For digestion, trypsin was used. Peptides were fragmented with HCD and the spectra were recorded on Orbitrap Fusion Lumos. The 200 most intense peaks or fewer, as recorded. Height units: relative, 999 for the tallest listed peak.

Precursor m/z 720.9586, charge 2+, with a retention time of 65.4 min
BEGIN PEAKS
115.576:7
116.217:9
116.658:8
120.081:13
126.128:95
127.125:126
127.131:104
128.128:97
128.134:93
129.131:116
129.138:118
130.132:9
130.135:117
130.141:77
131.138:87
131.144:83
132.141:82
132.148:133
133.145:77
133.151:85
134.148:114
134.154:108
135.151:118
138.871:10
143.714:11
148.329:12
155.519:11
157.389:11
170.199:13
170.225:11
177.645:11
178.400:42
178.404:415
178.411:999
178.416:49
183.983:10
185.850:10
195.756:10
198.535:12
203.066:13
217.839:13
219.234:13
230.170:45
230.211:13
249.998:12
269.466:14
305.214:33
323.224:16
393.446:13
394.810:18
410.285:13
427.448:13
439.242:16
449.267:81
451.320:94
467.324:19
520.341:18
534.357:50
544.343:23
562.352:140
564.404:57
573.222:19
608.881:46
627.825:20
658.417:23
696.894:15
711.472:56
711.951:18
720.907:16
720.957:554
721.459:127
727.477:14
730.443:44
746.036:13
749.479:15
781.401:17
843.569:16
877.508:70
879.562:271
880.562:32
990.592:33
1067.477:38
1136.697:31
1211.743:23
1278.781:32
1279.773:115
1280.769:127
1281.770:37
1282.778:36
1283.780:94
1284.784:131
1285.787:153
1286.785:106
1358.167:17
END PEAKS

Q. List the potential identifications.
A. [TMTpro]-VASAPFLK[TMTpro]
P(correct): 0.85

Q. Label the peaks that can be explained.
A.
- parent^2, 720.957
- y5, 879.562
- b3, 562.352
- tag reporter, 132.148
- parent^2 M+1, 721.459
- tag reporter, 127.125
- tag reporter, 135.151
- tag reporter, 129.138
- tag reporter, 130.135
- tag reporter, 129.131
- tag reporter, 134.148
- tag reporter, 134.154
- tag reporter, 127.131
- tag reporter, 128.128
- tag reporter, 126.128
- y1, 451.320
- tag reporter, 128.134
- tag reporter, 131.138
- tag reporter, 133.151
- tag reporter, 131.144
- tag reporter, 132.141
- tag reporter, 133.145
- tag reporter, 130.141
- b6, 877.508
- y2, 564.404
- y3, 711.472
- a3, 534.357
- b5, 730.443
- b7, 990.592
- tag ion, 305.214
- y5 M+1, 880.562
- b3-H2O, 544.343
- parent-H2O^2, 711.951
- Imm-F, 120.081
- tag reporter, 130.132

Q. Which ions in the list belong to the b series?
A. b3, b5, b6 and b7.

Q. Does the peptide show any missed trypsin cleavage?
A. No missed cleavages.

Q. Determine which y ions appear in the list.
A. y1, y2, y3 and y5.